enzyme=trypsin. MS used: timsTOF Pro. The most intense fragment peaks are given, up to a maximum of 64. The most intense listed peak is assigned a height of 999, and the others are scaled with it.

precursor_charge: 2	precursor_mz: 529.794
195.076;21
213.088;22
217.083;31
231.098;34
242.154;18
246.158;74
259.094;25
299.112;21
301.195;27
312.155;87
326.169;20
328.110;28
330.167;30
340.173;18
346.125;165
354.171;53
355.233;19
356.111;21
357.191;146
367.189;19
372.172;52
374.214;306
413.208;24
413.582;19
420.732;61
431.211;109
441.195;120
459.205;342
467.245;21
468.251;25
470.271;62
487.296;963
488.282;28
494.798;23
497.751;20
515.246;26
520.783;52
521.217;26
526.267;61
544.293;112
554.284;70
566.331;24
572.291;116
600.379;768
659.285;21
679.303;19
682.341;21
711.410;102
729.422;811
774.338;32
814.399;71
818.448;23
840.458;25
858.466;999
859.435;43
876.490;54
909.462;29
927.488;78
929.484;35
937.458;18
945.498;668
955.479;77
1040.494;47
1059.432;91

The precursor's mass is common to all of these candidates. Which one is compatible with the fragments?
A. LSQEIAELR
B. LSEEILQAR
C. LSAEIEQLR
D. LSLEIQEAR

B, sequence LSEEILQAR.

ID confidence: almost certain, 99%
Assigned peaks:
* 217.083 = internal SE
* 231.098 = internal EE-CO
* 246.158 = y2
* 259.094 = internal EE
* 312.155 = b3-H2O
* 328.110 = internal SEE-H2O
* 330.167 = b3
* 346.125 = internal SEE
* 355.233 = internal ILQ
* 357.191 = y3-NH3
* 374.214 = y3
* 420.732 = y7-H2O++
* 431.211 = a4
* 441.195 = b4-H2O
* 459.205 = b4
* 470.271 = y4-NH3
* 487.296 = y4
* 520.783 = parent-H2O++
* 544.293 = a5
* 554.284 = b5-H2O
* 572.291 = b5
* 600.379 = y5
* 711.410 = y6-H2O
* 729.422 = y6
* 840.458 = y7-H2O
* 858.466 = y7
* 927.488 = y8-H2O
* 945.498 = y8